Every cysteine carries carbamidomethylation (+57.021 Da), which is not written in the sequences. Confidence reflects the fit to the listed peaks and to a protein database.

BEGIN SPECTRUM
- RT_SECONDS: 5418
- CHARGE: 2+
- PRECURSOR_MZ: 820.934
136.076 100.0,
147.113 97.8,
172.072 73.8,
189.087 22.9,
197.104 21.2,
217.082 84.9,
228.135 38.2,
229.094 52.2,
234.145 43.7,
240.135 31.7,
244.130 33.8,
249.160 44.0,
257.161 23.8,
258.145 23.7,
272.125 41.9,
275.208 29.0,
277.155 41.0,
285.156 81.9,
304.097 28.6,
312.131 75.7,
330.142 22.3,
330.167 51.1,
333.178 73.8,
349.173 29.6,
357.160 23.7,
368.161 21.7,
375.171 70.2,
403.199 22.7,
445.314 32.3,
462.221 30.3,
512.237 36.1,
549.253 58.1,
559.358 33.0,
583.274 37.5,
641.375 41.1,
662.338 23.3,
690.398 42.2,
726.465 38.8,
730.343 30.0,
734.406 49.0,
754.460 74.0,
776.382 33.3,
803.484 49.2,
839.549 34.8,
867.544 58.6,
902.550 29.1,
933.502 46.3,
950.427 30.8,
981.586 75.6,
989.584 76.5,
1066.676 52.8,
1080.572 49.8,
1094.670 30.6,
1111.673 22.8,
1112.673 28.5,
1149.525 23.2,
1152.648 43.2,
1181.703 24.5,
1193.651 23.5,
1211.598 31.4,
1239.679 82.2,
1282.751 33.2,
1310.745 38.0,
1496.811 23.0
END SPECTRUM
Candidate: GNIYLFAQGGSTATLK, fairly high, 90%
Molecular formula: C74H117N19O23
Calculated mass: 1639.8570 Da
Bonds covered: 7 of 15
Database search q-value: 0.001
Source protein: Outer membrane autotransporter barrel domain protein (HMPREF0397_1639, D5REK4)
Taxon: Fusobacterium nucleatum
Labelled peaks: 147.113 [y1], 734.406 [y8], 933.502 [y10], 1080.572 [y11], 1193.651 [y12], 172.072 [b2], 285.156 [b3], 257.161 [a3], 136.076 [immonium Y]
Probably co-isolated: MNGVSYSVLMNGLKK (2+), giving 275.208 [y2], 445.314 [y4], 559.358 [y5], 690.398 [y6], 803.484 [y7], 902.550 [y8], 989.584 [y9], 1152.648 [y10], 1239.679 [y11]

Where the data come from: Derived from Fusobacterium nucleatum subsp. nucleatum ATCC 23726. Experimental condition: strain: ATCC 23726; material: cells; genome: NZ_CP028109.1. Cleaved with trypsin. Data were collected with HCD fragmentation on Orbitrap Fusion.